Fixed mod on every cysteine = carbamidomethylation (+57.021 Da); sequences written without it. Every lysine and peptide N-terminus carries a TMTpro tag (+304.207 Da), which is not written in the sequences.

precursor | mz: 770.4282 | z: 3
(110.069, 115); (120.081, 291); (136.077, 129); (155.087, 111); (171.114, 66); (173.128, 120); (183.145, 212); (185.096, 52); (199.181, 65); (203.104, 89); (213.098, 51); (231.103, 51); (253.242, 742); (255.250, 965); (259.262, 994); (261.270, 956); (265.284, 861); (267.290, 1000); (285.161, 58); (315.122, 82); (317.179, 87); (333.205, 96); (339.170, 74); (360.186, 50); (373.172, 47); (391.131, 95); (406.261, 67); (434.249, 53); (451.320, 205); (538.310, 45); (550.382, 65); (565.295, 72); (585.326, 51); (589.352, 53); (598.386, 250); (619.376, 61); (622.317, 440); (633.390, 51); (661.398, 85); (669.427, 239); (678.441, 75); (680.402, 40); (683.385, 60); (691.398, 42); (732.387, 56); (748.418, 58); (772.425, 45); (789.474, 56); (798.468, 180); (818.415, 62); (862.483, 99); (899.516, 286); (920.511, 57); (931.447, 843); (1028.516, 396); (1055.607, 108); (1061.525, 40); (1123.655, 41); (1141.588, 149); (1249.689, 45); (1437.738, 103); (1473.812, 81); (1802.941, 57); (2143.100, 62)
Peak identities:
- 451.32: y1+
- 598.39: y2+
- 669.43: y3+
- 798.47: y4+
- 899.52: y5+
- 1055.61: y7+
- 434.25: b1+
- 565.30: b2+
- 622.32: b3+
- 931.45: b6+
- 1028.52: b7+
- 1141.59: b8+
- 406.26: a1+
- 120.08: immonium F
Peptide call: EMGPPDPILGVTEAFK
Confidence: 0.99
Mass error: -0.3 ppm; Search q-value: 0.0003; Measured neutral mass: 2308.263 Da; Residues the ladder does not order: P4-D6, G10-V11

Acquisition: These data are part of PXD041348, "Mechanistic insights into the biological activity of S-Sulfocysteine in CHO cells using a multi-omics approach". Sampled organism(s): Cricetulus griseus. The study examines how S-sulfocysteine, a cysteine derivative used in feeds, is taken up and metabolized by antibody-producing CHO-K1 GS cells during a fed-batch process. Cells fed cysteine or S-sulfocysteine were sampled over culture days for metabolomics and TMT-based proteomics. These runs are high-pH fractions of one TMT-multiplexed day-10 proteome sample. Sample conditions: run type: fraction series; strain: CHO-K1 GS; material: cells; extract: tryptic peptides, high pH reversed-phase fraction; fraction: fraction 3. The proteins underwent trypsin digestion. Instrument | timsTOF Pro.